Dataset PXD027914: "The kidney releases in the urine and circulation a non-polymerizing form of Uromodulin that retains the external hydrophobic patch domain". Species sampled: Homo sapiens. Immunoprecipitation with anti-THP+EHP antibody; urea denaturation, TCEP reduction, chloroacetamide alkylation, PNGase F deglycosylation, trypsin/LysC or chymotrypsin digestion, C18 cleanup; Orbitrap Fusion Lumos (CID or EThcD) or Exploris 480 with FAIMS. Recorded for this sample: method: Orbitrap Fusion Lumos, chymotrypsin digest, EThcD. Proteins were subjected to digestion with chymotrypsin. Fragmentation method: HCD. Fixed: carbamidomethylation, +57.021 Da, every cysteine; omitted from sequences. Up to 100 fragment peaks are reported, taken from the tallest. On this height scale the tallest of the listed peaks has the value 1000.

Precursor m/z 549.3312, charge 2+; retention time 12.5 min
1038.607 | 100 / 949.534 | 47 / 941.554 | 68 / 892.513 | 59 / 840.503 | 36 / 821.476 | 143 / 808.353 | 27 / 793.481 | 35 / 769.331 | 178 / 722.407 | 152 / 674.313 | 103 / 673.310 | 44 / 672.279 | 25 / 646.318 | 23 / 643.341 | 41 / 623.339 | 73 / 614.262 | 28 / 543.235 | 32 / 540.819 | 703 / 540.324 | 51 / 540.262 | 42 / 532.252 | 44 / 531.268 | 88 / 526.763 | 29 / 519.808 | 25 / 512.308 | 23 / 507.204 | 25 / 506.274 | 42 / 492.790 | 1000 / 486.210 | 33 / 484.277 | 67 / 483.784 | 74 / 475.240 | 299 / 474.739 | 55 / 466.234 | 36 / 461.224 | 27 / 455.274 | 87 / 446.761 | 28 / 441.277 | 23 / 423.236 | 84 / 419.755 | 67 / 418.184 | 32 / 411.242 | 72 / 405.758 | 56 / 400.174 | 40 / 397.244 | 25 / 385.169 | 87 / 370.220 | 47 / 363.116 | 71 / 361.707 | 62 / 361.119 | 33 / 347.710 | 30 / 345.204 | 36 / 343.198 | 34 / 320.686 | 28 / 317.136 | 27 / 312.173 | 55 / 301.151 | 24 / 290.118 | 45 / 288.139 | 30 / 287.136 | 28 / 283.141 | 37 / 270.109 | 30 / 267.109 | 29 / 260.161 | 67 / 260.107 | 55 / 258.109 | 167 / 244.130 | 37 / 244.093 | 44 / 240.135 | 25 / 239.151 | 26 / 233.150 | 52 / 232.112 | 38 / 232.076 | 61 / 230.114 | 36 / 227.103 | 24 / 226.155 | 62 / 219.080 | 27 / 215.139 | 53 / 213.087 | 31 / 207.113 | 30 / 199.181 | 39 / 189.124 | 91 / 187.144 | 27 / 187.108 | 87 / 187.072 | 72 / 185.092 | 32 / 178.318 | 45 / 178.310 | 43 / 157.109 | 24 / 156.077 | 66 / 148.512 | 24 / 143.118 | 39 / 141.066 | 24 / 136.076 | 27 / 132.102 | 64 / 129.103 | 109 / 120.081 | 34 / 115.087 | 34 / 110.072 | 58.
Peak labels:
y1+	132.10
y2+	189.12
y3+	260.16
y9+	941.55
b4+	512.31
b5++	320.69
b6++	370.22
b7++	419.76
b8++	455.27
b9++	483.78
b5-NH3+	623.34
b5-NH3++	312.17
b6-NH3+	722.41
b6-NH3++	361.71
b7-NH3+	821.48
b7-NH3++	411.24
b8-NH3+	892.51
b8-NH3++	446.76
b9-NH3+	949.53
precursor-H2O++	540.32
precursor-NH3++	540.82
Candidates:
* RAQRQVVAGL (0.99)
Mods: none
Formula: C46H84N18O13
Calculated monoisotopic mass: 1096.6465 Da
Precursor error: +1.2 ppm
Intensity explained: 30%
From protein: Kininogen-1 (KNG1, P01042)
Peptide ends: one end was not made by the enzyme
Order not shown by the fragments: A2-R4